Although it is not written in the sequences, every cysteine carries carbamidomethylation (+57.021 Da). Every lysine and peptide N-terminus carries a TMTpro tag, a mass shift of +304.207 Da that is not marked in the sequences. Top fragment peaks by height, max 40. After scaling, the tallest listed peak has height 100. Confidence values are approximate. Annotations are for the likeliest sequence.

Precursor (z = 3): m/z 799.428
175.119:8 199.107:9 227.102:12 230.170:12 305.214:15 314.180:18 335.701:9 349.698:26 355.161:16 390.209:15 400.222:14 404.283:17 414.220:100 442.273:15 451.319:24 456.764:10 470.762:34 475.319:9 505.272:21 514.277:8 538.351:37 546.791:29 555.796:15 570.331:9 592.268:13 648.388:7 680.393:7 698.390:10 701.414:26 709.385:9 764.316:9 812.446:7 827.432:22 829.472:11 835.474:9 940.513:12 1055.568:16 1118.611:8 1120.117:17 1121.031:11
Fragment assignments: 451.32: y1 +K, 538.35: y2 +S, 701.41: y3 +Y, 829.47: y4 +Q, 1055.57: y6 +PE, 442.27: b1 +H, 570.33: b3 +GA, 314.18: b4++ +G, 698.39: b5 +A, 349.70: b5++, 827.43: b6 +E, 414.22: b6++, 940.51: b7 +I, 470.76: b7++, 514.28: b8++ +S, 812.45: y4-NH3, 505.27: b8-H2O++, 555.80: b9-H2O++, 199.11: int. PE-CO, 227.10: int. PE, 355.16: int. PEQ, 305.21: tag ion
Ranking:
1. HGAGAEISTVNPEQYSK	99%
PTMs: only the fixed ones; Theoretical neutral mass: 2395.2629 Da; Backbone bonds with an ion: 12 of 16; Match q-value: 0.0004; Neutral mass: 2395.262 Da; Order taken from the database: G2-A3, T9-N11, P12-E13
Likely also present: FGEAVVVGRPGSGDGDSDQSR (3+), giving 175.12: y1, 390.21: y3, 592.27: y5, 709.39: b4, 764.32: y7

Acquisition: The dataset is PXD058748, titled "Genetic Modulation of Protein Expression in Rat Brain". The sample material stems from Rattus norvegicus. The peptides result from digestion with trypsin. Instrument = Orbitrap Fusion; fragmentation = HCD.